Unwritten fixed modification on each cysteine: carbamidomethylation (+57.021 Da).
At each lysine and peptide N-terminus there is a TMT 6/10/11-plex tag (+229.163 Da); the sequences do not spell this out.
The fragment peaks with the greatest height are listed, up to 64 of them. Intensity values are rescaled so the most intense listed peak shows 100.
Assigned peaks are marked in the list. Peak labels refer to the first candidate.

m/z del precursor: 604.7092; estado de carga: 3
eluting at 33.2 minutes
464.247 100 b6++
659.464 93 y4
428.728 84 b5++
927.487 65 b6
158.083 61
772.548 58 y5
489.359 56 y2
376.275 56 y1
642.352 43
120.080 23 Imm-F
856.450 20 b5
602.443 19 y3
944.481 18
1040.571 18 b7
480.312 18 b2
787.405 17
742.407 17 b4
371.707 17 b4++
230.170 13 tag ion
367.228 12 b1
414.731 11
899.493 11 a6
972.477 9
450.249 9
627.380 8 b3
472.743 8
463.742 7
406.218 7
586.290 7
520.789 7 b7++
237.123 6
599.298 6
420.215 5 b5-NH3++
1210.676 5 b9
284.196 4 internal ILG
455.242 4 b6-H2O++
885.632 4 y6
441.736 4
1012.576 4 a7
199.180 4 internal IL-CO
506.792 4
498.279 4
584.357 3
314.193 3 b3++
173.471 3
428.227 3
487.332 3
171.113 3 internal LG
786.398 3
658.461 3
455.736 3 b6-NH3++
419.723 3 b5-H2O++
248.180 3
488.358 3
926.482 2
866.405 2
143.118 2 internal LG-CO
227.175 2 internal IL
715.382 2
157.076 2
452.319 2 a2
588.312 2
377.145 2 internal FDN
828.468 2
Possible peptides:
#1 HIFDNAILGLLK	high
Chemical formula: C80[13C]8H144N18[15N]2O20
Theoretical neutral mass: 1811.1075 Da
Error: -0.9 ppm
Matched intensity: 74%
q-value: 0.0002
Protein's organism: Chaetomium thermophilum
Measured neutral mass: 1811.106 Da
Residues the ladder does not order: none

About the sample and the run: The sample comes from Thermochaetoides thermophila. The sample: strain: CGMCC 3.17990; material: mycelium; medium: CCM medium; time: 3 days growth; temperature: 30, 50 and 55 °C mixed in one TMT set; fraction: 9. Digested with trypsin. Instrument: Q Exactive Plus, HCD.